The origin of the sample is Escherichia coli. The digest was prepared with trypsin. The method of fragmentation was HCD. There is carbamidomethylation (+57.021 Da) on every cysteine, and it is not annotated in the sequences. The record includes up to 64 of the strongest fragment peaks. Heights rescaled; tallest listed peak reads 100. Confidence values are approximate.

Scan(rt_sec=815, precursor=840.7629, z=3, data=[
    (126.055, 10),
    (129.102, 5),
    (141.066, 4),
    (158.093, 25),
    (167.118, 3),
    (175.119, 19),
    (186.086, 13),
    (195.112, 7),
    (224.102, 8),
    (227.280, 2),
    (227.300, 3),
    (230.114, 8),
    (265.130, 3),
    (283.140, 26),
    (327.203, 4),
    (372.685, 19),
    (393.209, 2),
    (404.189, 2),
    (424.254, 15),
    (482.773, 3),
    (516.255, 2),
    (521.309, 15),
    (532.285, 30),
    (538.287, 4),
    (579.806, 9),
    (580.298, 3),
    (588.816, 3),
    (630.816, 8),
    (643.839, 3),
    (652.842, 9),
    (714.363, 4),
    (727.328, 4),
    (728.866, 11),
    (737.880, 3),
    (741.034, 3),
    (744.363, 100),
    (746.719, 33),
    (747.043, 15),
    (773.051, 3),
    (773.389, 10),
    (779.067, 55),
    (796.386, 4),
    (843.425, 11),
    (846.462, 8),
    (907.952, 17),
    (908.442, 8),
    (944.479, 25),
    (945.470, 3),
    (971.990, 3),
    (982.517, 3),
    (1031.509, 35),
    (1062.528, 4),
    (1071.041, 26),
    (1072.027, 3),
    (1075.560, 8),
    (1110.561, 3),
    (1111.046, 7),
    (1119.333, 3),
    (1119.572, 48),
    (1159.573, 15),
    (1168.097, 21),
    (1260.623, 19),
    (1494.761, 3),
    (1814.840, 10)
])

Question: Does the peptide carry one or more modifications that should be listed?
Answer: Modifications to report: none.

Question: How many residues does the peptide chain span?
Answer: Residues: 23.

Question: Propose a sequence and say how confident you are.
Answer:
* NAPPPTKPVETQTQSTVPDKNDR (confidence 99%)

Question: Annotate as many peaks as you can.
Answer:
y6	744.363
y21+++	779.067
y20++	1119.572
y9	1031.509
y20+++	746.719
y4	532.285
b3	283.140
y19++	1071.041
y8	944.479
a2	158.093
y21++	1168.097
y11	1260.623
y6++	372.685
y1	175.119
y16++	907.952
int PPPTK	521.309
int PPTK	424.254
y10	1159.573
b2	186.086
y7	843.425
int TQ	230.114
y11++	630.816
y20-NH3++	1111.046
int PP	195.112
y6-NH3	727.328
y19-NH3++	1062.528
int PTK	327.203
y17++	971.990
y20-H2O++	1110.561
int PP-CO	167.118
y10++	580.298
b3-H2O	265.130
y9++	516.255
y3	404.189